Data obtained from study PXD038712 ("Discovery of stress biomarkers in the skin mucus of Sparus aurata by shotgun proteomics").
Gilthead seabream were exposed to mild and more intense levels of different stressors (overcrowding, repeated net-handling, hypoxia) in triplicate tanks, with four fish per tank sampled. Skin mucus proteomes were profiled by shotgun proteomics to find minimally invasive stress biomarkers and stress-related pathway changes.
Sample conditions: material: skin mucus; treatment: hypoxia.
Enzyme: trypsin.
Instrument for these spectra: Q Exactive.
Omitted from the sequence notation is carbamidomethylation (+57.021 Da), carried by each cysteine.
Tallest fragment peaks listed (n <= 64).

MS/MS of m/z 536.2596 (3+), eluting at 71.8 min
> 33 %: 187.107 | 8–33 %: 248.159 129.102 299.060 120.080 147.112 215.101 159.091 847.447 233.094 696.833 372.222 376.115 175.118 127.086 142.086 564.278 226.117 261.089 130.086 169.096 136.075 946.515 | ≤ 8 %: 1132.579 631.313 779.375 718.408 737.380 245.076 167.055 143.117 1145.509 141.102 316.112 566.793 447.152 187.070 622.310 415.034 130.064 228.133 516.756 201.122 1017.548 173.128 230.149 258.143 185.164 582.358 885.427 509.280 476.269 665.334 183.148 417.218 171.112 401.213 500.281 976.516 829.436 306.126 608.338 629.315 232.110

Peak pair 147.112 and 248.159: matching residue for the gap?
Observed difference: 101.047. Matching residue: threonine (T). Residue mass: 101.048.

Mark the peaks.
147.11 (y1); 248.16 (y2); 476.27 (y4); 718.41 (y6); 847.45 (y7); 946.52 (y8); 1017.55 (y9); 509.28 (y9++); 1132.58 (y10); 566.79 (y10++); 631.31 (y11++); 696.83 (y12++); 215.10 (b2); 129.10 (y1-H2O); 130.09 (y1-NH3); 230.15 (y2-H2O); 829.44 (y7-H2O); 622.31 (y11-H2O++); 187.11 (a2); 143.12 (int. AV-CO); 171.11 (int. AV); 187.07 (int. DA); 233.09 (int. ME-CO); 245.08 (int. ED); 261.09 (int. ME); 316.11 (int. EDA); 376.12 (int. MED); 447.15 (int. MEDA)

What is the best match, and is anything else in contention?
DVMEDAVENKLDTK - almost certain

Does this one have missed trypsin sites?
Yes; the enzyme missed 1, after K10.